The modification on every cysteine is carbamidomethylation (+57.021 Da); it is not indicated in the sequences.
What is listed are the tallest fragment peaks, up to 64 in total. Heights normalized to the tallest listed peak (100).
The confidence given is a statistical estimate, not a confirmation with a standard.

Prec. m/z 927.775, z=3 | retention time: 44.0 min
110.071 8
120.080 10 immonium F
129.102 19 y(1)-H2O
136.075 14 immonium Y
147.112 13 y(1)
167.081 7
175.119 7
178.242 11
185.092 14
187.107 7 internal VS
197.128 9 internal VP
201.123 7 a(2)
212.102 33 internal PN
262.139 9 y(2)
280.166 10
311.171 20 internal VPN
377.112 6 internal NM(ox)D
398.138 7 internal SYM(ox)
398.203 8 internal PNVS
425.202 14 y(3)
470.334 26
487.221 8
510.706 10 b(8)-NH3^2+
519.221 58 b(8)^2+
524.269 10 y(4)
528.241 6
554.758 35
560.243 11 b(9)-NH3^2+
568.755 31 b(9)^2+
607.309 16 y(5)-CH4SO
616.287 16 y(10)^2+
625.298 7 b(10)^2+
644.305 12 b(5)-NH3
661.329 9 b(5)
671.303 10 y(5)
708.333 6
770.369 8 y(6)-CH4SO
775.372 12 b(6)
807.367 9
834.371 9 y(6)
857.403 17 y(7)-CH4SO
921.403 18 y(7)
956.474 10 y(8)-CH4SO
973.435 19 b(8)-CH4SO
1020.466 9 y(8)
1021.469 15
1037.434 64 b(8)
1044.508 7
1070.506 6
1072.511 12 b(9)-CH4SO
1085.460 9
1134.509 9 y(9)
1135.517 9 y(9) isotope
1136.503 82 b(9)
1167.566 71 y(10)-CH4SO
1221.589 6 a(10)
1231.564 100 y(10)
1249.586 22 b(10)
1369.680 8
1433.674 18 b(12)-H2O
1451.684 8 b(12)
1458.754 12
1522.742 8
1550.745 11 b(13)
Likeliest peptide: LDREFNM(ox)DVITTVPNVSYM(ox)VYDK, 0.99
Backbone bonds with an ion: 16 of 22
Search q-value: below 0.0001
Taxon: Prevotella intermedia
Observed mass: 2780.303 Da
Order not shown by the fragments: L1-F5, M7-D8

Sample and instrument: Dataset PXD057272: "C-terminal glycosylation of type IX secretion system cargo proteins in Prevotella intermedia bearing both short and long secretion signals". The sample was sourced from Prevotella intermedia ATCC 25611 = DSM 20706. Protease: trypsin. MS used: Orbitrap Fusion Lumos.